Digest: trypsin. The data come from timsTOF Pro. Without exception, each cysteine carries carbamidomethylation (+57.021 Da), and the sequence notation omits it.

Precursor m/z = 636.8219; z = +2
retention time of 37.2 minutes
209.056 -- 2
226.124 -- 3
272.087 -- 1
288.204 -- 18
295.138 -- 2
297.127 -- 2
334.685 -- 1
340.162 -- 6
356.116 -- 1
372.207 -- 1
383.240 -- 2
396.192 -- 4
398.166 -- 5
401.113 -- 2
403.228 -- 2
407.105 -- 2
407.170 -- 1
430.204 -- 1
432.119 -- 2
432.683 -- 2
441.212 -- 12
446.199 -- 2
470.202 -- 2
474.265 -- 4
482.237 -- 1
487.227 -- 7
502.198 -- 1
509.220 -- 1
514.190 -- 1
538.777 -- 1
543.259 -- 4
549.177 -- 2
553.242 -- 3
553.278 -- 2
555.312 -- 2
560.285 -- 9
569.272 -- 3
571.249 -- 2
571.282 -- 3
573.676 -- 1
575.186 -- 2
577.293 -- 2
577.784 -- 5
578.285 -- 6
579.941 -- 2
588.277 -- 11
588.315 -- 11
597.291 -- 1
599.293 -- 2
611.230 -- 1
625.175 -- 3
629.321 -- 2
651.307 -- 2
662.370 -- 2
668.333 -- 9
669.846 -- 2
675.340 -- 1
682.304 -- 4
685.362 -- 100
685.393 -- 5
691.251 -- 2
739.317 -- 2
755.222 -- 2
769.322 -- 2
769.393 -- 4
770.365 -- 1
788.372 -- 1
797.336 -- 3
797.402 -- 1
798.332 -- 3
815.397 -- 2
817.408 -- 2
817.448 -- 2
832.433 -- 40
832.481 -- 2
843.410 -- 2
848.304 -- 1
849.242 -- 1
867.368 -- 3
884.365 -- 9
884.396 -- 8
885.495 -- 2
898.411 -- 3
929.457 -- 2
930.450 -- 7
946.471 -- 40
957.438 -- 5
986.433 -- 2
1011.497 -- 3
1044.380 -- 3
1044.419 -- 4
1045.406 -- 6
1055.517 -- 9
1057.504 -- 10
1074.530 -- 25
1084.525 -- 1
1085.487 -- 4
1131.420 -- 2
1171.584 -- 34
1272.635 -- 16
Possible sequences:
1. TPQNFPNADLR	99%
Modified residues: none | Precursor error: +2.7 ppm | Share of listed intensity explained: 67% | Bond coverage: 9 of 10 | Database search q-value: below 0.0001 | Protein match: Plasminogen (plg, A0A8C9ZS97) | Observed mass: 1271.629 Da | Order not fixed by the main ion series: L10-R11
Labelled peaks: 685.362 y6, 832.433 y7, 946.471 y8, 1171.584 y10, 1074.530 y9, 288.204 y2, 1272.635 precursor, 441.212 b4, 588.277 b5, 588.315 y5, 1057.504 y9-NH3, 560.285 a5, 668.333 y6-NH3, 487.227 internal PQNF, 340.162 internal PQN, 578.285 y10-NH3++ isotope, 398.166 internal PNAD, 577.784 y10-NH3++, 474.265 y4, 571.282 y5-NH3, 815.397 y7-NH3, 577.293 y10-H2O++, 929.457 y8-NH3, 403.228 y3, 571.249 b5-NH3